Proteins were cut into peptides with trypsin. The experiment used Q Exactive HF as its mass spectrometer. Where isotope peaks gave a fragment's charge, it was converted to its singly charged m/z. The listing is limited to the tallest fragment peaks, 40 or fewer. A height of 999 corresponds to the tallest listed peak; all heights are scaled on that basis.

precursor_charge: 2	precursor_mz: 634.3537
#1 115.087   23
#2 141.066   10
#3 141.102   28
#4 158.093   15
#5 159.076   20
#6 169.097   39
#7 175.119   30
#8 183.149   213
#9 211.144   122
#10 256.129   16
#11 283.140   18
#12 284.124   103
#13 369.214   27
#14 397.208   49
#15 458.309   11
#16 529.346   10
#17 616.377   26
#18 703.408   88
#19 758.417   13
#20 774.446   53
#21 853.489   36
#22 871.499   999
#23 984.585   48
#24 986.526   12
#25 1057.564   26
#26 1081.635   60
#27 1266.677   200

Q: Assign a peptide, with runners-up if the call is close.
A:
1. N(deam)APLPASSAGLLR (prob. 0.98)

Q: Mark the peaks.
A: 141.102: internal-AP-CO, 158.093: y1-NH3, 159.076: a2, 169.097: internal-AP, 175.119: y1, 183.149: internal-PL-CO, 211.144: internal-PL, 256.129: a3, 284.124: b3, 369.214: a4, 397.208: b4, 458.309: y4, 529.346: y5, 616.377: y6, 703.408: y7, 774.446: y8, 853.489: y9-H2O, 871.499: y9, 984.585: y10, 1081.635: y11

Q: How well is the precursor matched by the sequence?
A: The theoretical value, m/z 634.3539, yields a relative error of -0.3 ppm.

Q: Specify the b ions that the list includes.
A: b3 and b4.